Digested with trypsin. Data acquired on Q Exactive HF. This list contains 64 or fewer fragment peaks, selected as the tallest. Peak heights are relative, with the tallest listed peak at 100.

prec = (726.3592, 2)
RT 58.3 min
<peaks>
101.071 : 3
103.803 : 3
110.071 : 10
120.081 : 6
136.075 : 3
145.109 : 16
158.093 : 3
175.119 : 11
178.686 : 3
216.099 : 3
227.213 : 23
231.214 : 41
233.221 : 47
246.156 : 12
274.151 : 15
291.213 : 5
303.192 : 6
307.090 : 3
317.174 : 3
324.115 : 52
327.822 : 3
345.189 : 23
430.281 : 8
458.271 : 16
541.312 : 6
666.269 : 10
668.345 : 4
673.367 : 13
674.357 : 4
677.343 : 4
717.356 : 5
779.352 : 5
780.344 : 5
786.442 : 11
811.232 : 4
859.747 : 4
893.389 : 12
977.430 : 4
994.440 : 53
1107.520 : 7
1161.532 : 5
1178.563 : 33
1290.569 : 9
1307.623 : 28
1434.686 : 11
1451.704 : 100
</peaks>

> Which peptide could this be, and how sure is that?
  (+144.10)-EAITNIINDC(+45.99)R, 99%

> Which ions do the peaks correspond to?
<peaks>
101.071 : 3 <n/a>
103.803 : 3 <n/a>
110.071 : 10 <n/a>
120.081 : 6 <n/a>
136.075 : 3 <n/a>
145.109 : 16 <tag ion>
158.093 : 3 <y1-NH3>
175.119 : 11 <y1>
178.686 : 3 <n/a>
216.099 : 3 <TN internal>
227.213 : 23 <n/a>
231.214 : 41 <n/a>
233.221 : 47 <n/a>
246.156 : 12 <a1>
274.151 : 15 <b1>
291.213 : 5 <n/a>
303.192 : 6 <n/a>
307.090 : 3 <y2-NH3>
317.174 : 3 <n/a>
324.115 : 52 <y2>
327.822 : 3 <n/a>
345.189 : 23 <b2>
430.281 : 8 <a3>
458.271 : 16 <b3>
541.312 : 6 <b4-H2O>
666.269 : 10 <y5>
668.345 : 4 <n/a>
673.367 : 13 <b5>
674.357 : 4 <n/a>
677.343 : 4 <n/a>
717.356 : 5 <p-H2O++>
779.352 : 5 <y6>
780.344 : 5 <n/a>
786.442 : 11 <b6>
811.232 : 4 <n/a>
859.747 : 4 <n/a>
893.389 : 12 <y7>
977.430 : 4 <y8-NH3>
994.440 : 53 <y8>
1107.520 : 7 <y9>
1161.532 : 5 <y10-NH3>
1178.563 : 33 <y10>
1290.569 : 9 <n/a>
1307.623 : 28 <n/a>
1434.686 : 11 <n/a>
1451.704 : 100 <p>
</peaks>

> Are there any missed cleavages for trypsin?
None.

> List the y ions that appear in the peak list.
y1, y2, y5, y6, y7, y8, y9 and y10.

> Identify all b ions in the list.
b1, b2, b3, b5 and b6.

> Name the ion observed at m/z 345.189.
m/z 345.189 corresponds to b2, i.e. the first 2 residues (EA), charge 1+.